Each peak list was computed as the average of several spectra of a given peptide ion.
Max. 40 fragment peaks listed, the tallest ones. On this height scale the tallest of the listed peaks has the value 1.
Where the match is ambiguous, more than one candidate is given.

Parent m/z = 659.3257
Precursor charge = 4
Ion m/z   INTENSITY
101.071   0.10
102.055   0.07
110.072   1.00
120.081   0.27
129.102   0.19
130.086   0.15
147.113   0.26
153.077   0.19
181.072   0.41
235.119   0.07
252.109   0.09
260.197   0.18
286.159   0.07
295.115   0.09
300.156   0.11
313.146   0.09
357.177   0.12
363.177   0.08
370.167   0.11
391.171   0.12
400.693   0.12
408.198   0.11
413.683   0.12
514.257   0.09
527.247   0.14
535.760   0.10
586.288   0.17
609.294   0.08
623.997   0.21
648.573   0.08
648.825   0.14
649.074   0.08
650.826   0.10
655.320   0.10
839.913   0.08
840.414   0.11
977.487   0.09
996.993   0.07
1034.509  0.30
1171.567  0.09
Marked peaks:
101.071: imm Q
102.055: imm E
110.072: imm H
120.081: imm F
129.102: y1-H2O
130.086: y1-NH3
147.113: y1
153.077: a1
181.072: b1
235.119: int. PH
252.109: int. HN
260.197: y2
286.159: y5-NH3^2
295.115: b2
313.146: b5-NH3^2
370.167: b6-NH3^2
391.171: b3-NH3
408.198: b3
413.683: b7-NH3^2
527.247: b9-NH3^2
535.760: b9^2
586.288: y12^2
609.294: b10^2
839.913: y16^2
840.414: y16^2 iso1
977.487: y10
996.993: y19^2
1034.509: y11
1171.567: y12
Sequences that fit: {"(carb)-HNLPHNSLNFVFHGGSGSTAQEIK": "99%"}
Elemental formula: C115H172N36O36 | Matched intensity: 80% | Backbone bonds with an ion: 12 of 23 | Order not fixed by the main ion series: P4-H5, N6-L8, V11-F12, G15-E22

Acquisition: The analysed material came from Escherichia coli. Method used for fragmentation: HCD.